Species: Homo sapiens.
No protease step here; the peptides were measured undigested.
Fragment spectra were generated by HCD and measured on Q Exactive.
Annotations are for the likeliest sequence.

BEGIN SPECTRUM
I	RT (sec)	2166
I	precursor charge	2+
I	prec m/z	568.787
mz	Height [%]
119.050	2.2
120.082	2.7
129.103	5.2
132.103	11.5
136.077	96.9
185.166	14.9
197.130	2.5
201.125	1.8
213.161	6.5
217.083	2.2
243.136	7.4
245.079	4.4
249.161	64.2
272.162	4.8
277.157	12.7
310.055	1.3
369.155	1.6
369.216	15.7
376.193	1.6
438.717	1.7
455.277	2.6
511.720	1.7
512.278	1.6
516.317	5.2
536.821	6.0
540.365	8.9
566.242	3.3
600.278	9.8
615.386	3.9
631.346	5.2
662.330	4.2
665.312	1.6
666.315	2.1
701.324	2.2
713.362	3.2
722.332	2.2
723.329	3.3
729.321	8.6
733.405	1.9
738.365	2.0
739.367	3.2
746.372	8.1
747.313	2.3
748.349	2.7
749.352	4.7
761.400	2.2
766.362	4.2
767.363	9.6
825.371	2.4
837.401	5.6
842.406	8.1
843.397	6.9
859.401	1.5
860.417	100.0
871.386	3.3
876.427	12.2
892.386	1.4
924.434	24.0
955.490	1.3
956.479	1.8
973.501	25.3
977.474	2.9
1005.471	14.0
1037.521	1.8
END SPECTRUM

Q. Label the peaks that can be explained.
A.
| m/z | ion |
|---|---|
| 132.103 | y1 +L |
| 631.346 | y5 |
| 746.372 | y6 +D |
| 860.417 | y7 +N |
| 973.501 | y8 +L |
| 277.157 | b2 +YL |
| 662.330 | b5 +NDR |
| 761.400 | b6 +V |
| 876.427 | b7 +D |
| 438.717 | b7++ |
| 1005.471 | b8 +E |
| 243.136 | y2-H2O |
| 842.406 | y7-H2O |
| 843.397 | y7-NH3 |
| 955.490 | y8-H2O |
| 956.479 | y8-NH3 |
| 859.401 | b7-NH3 |
| 249.161 | a2 |
| 733.405 | a6 |
| 977.474 | a8 |
| 217.083 | int DE-CO |
| 245.079 | int DE |
| 136.077 | imm Y |

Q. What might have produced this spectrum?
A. {"YLNDRVDEL": "near certain"}

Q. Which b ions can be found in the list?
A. b2, b5, b6, b7 and b8.